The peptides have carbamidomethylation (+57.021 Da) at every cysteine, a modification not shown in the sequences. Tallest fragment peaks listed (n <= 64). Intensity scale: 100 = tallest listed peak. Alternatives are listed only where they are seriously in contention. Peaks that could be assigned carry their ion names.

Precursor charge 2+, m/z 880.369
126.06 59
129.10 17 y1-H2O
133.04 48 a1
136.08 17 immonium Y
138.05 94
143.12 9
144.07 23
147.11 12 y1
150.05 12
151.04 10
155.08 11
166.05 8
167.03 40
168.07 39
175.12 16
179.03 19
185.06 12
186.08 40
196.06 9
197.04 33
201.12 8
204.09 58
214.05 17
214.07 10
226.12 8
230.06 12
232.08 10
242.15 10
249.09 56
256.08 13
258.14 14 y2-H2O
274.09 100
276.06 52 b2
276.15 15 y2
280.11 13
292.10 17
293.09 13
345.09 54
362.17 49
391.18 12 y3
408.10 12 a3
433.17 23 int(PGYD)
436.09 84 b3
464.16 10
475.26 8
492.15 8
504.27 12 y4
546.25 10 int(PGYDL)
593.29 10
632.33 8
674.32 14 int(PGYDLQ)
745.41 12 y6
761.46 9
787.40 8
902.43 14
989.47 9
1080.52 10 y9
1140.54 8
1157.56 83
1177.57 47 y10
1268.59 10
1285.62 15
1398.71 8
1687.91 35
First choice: CDCFPGYDLQLDEK
P(correct): 0.99
Modified residues: only the fixed ones; Share of listed intensity explained: 27%; Backbone bonds with an ion: 9 of 13; Protein's organism: Homo sapiens; Stretches of unproven order: C1-D2, G6-D8, L9-Q10

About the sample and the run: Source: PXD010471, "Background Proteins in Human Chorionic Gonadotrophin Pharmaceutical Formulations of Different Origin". The biological material was derived from Homo sapiens. Formulations dissolved in 50 mM TEAB, reduced with DTT, alkylated with iodoacetamide, trypsin-digested overnight; LC-MS/MS on a Q Exactive. Proteolysis: trypsin. Precursors were fragmented using HCD; instrument: Q Exactive.